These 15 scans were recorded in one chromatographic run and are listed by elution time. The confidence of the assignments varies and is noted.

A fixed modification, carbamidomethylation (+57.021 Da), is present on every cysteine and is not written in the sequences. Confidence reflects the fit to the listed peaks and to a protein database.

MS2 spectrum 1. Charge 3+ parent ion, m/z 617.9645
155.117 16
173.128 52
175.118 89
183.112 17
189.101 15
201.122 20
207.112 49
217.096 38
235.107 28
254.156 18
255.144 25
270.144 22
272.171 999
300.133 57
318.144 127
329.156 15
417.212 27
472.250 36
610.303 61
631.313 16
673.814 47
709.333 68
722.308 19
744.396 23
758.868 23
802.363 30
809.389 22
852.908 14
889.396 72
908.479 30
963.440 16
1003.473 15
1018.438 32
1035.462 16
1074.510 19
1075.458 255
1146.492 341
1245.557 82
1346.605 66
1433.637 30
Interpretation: FSTVAGESGSADTVRDPR (0.90)
Marked peaks: [(175.118, "y1+"), (272.171, "y2+"), (673.814, "y13++"), (709.333, "y14++"), (758.868, "y15++"), (809.389, "y16++"), (852.908, "y17++"), (235.107, "b2+"), (255.144, "y2-NH3+"), (217.096, "b2-H2O+"), (318.144, "b3-H2O+"), (417.212, "b4-H2O+"), (207.112, "a2+"), (173.128, "TV-CO internal"), (183.112, "TV-H2O internal"), (201.122, "TV internal"), (472.250, "DTVR internal")]

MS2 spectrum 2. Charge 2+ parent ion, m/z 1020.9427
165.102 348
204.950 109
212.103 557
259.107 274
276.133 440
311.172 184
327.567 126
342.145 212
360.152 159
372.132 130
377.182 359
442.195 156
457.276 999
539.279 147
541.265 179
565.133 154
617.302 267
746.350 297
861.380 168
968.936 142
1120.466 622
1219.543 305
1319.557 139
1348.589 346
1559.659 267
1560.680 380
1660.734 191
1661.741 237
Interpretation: unidentified

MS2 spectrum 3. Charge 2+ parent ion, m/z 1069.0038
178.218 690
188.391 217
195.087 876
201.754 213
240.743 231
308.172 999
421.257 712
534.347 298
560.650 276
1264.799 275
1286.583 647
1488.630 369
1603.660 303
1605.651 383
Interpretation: GHLLLDSDERPSPEEEEGK (0.90)
Marked peaks: [(1286.583, "y11+"), (1488.630, "y13+"), (1603.660, "y14+"), (195.087, "b2+"), (308.172, "b3+"), (421.257, "b4+"), (534.347, "b5+")]

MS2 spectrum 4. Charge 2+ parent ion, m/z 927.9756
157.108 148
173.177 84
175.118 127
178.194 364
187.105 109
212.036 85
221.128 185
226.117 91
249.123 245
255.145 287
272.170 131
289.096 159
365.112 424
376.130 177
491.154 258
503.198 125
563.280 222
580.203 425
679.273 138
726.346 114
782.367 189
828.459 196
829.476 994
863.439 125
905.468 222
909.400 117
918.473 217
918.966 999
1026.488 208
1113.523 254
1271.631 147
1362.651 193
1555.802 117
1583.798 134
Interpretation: none found

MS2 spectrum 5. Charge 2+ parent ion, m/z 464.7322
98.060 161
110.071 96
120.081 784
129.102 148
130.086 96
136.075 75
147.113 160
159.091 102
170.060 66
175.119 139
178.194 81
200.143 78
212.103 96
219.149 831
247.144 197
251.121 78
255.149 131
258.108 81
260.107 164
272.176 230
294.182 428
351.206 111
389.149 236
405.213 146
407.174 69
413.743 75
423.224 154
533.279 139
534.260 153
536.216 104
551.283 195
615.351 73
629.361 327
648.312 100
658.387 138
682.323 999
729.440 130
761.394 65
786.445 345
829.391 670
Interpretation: VFMQEFK (0.99)
Marked peaks: [(147.113, "y1+"), (294.182, "y2+"), (423.224, "y3+"), (551.283, "y4+"), (682.323, "y5+"), (829.391, "y6+"), (247.144, "b2+"), (129.102, "y1-H2O+"), (130.086, "y1-NH3+"), (405.213, "y3-H2O+"), (534.260, "y4-NH3+"), (219.149, "a2+"), (258.108, "QE internal"), (260.107, "MQ internal"), (389.149, "MQE internal"), (407.174, "FMQ internal"), (536.216, "FMQE internal"), (120.081, "imm F")]

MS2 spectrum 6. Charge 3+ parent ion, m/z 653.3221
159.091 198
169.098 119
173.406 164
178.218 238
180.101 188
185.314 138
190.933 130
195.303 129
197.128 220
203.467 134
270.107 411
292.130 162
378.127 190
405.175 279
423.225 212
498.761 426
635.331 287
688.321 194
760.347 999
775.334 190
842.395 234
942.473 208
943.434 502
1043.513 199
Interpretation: unidentified

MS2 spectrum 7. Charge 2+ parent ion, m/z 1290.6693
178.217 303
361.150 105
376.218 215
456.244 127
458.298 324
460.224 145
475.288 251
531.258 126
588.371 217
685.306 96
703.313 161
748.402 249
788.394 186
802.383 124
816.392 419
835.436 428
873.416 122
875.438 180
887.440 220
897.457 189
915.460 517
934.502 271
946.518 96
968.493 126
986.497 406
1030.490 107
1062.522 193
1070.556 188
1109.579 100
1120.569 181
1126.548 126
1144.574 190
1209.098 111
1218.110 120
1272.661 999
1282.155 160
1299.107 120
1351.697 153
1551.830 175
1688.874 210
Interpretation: no peptide assigned

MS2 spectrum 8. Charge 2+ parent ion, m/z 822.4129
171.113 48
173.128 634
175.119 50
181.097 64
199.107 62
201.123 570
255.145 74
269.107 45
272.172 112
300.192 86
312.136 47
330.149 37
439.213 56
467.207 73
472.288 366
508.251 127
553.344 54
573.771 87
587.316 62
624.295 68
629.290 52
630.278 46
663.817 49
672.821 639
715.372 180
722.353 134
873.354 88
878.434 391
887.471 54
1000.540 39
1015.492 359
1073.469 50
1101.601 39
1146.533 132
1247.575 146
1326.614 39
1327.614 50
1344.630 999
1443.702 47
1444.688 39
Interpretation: SIVPTMHYQDSLPR (0.99)
Marked peaks: [(175.119, "y1+"), (272.172, "y2+"), (472.288, "y4+"), (587.316, "y5+"), (715.372, "y6+"), (878.434, "y7+"), (1015.492, "y8+"), (508.251, "y8++"), (1146.533, "y9+"), (573.771, "y9++"), (1247.575, "y10+"), (624.295, "y10++"), (1344.630, "y11+"), (672.821, "y11++"), (1443.702, "y12+"), (722.353, "y12++"), (201.123, "b2+"), (300.192, "b3+"), (255.145, "y2-NH3+"), (1326.614, "y11-H2O+"), (1327.614, "y11-NH3+"), (663.817, "y11-H2O++"), (173.128, "a2+"), (171.113, "PT-CO internal"), (181.097, "PT-H2O internal"), (199.107, "PT internal"), (269.107, "MH internal"), (312.136, "PTM-H2O internal"), (330.149, "PTM internal"), (467.207, "PTMH internal")]

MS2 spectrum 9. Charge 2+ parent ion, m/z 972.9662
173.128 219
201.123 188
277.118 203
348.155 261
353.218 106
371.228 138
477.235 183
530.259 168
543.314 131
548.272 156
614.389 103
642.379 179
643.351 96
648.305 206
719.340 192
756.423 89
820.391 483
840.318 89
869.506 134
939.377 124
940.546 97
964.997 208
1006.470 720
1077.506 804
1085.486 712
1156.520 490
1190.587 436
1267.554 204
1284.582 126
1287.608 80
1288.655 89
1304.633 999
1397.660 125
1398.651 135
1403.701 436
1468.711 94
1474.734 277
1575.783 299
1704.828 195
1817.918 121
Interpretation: TVFEALQAPACHENMVK (0.90)
Marked peaks: [(1085.486, "y9+"), (1156.520, "y10+"), (1284.582, "y11+"), (1397.660, "y12+"), (1468.711, "y13+"), (201.123, "b2+"), (477.235, "b4+"), (548.272, "b5+"), (1267.554, "y11-NH3+"), (530.259, "b5-H2O+"), (643.351, "b6-H2O+"), (173.128, "a2+"), (348.155, "FEA internal"), (1398.651, "y12+ isotope")]

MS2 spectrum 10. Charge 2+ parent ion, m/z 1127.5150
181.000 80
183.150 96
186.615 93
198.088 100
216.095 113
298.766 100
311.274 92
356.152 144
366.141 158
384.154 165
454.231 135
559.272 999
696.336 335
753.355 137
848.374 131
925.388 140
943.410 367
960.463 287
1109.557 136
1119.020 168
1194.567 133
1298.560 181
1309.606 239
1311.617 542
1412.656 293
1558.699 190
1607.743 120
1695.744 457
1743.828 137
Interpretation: GSGTQLFDHIAECLANFMDK (0.60) / other (0.40)
Marked peaks: [(1311.617, "y11+"), (943.410, "b9+"), (1109.557, "b11-H2O+"), (1119.020, "precursor-NH3++")]

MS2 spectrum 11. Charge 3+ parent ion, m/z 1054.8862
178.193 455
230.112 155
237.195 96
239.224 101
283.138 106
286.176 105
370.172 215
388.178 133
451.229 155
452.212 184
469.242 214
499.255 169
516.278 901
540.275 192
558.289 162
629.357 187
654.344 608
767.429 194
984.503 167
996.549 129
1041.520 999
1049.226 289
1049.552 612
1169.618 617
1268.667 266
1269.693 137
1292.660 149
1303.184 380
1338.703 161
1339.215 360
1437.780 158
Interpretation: QTASVAPKEEVAILDDNLVKGPEELPTGNK (0.90)
Marked peaks: [(516.278, "y5+"), (629.357, "y6+"), (984.503, "y9+"), (1169.618, "y11+"), (1268.667, "y12+"), (1303.184, "y24++"), (1338.703, "y25++"), (230.112, "b2+"), (388.178, "b4+"), (558.289, "b6+"), (1041.520, "b10+"), (1437.780, "b14+"), (499.255, "y5-NH3+"), (283.138, "b3-H2O+"), (370.172, "b4-H2O+"), (469.242, "b5-H2O+"), (540.275, "b6-H2O+"), (654.344, "b13-NH3++"), (1049.226, "precursor-NH3+++"), (1049.552, "precursor-NH3+++ isotope"), (1339.215, "y25++ isotope")]

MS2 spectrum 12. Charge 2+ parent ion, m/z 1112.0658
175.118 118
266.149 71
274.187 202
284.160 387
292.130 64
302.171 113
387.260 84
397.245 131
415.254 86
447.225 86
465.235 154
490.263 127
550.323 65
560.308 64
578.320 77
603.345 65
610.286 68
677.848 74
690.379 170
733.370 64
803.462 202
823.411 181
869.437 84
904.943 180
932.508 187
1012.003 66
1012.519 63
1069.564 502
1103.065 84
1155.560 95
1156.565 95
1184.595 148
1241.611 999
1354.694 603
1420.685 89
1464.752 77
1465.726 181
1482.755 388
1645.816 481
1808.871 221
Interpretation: ISTLYYQLGDHELSLSEVR (0.99)
Marked peaks: [(175.118, "y1+"), (274.187, "y2+"), (490.263, "y4+"), (603.345, "y5+"), (690.379, "y6+"), (803.462, "y7+"), (932.508, "y8+"), (1069.564, "y9+"), (1184.595, "y10+"), (1241.611, "y11+"), (1354.694, "y12+"), (677.848, "y12++"), (1482.755, "y13+"), (1645.816, "y14+"), (823.411, "y14++"), (1808.871, "y15+"), (904.943, "y15++"), (1012.003, "y17++"), (302.171, "b3+"), (415.254, "b4+"), (578.320, "b5+"), (869.437, "b7+"), (1420.685, "b12+"), (1464.752, "y13-H2O+"), (1465.726, "y13-NH3+"), (733.370, "y13-NH3++"), (284.160, "b3-H2O+"), (397.245, "b4-H2O+"), (560.308, "b5-H2O+"), (387.260, "a4+"), (550.323, "a5+"), (1103.065, "precursor-H2O++"), (292.130, "YQ internal"), (465.235, "STLY internal")]

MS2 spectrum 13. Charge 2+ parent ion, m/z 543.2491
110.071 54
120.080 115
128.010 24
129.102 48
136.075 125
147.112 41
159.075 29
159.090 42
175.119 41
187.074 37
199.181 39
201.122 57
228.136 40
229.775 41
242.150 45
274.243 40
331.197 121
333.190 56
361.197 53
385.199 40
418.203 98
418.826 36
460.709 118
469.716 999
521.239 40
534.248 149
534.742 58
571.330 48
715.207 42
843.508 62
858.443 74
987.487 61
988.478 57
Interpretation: unidentified

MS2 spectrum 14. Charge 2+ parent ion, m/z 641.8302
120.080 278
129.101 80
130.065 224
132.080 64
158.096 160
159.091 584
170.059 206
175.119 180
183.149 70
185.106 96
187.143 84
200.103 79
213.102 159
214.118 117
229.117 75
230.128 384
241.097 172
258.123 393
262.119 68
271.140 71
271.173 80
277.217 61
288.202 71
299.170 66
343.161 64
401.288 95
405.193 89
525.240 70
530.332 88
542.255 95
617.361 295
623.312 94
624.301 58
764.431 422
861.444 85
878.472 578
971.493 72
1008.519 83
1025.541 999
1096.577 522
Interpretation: WAFNFSELIR (0.99)
Marked peaks: [(175.119, "y1+"), (288.202, "y2+"), (401.288, "y3+"), (530.332, "y4+"), (617.361, "y5+"), (764.431, "y6+"), (878.472, "y7+"), (1025.541, "y8+"), (1096.577, "y9+"), (258.123, "b2+"), (405.193, "b3+"), (271.173, "y2-NH3+"), (861.444, "y7-NH3+"), (1008.519, "y8-NH3+"), (230.128, "a2+"), (262.119, "FN internal"), (120.080, "imm F"), (159.091, "imm W")]

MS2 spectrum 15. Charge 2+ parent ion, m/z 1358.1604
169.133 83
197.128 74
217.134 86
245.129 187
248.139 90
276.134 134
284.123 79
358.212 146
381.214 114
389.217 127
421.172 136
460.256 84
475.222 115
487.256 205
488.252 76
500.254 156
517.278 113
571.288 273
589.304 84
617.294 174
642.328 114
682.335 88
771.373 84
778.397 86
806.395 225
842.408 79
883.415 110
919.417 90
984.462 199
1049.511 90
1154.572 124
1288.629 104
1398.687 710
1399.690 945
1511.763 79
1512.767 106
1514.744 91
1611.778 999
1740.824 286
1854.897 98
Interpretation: no peptide assigned

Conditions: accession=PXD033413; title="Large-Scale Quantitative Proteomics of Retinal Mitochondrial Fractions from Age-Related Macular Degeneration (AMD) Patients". The sample was taken from Homo sapiens. Conditions of this sample: material: retinal pigment epithelium, organelle-enriched fraction; clinical group: no AMD (Minnesota Grading System stage 1). Digestion: trypsin. MS/MS acquired on Orbitrap Fusion Lumos.